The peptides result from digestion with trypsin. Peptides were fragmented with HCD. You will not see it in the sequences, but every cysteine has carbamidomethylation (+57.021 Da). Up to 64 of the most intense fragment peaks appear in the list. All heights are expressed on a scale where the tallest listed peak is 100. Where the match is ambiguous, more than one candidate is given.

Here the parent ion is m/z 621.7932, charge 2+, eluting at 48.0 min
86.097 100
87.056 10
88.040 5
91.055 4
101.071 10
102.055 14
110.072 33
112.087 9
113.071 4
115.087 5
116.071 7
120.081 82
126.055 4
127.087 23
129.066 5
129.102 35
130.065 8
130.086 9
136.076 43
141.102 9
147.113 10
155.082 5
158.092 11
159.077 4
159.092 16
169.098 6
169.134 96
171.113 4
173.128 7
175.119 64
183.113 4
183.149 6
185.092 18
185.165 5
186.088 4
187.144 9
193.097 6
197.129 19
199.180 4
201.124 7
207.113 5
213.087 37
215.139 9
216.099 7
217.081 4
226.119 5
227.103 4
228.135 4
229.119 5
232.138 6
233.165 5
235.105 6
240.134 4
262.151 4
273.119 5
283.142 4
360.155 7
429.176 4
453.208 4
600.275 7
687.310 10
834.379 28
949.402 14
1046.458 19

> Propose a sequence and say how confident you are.
PVPDFSFYDR
Est. probability: 0.99
Not ruled out: nothing close

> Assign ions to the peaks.
169.134: a2; 120.081: immonium F; 175.119: y1; 136.076: immonium Y; 213.087: internal PD; 834.379: y6; 197.129: b2; 1046.458: y8; 185.092: internal PD-CO; 949.402: y7; 158.092: y1-NH3; 687.310: y5; 112.087: immonium R-NH3; 600.275: y4; 360.155: internal PDF; 273.119: y2-NH3; 88.040: immonium D; 453.208: y3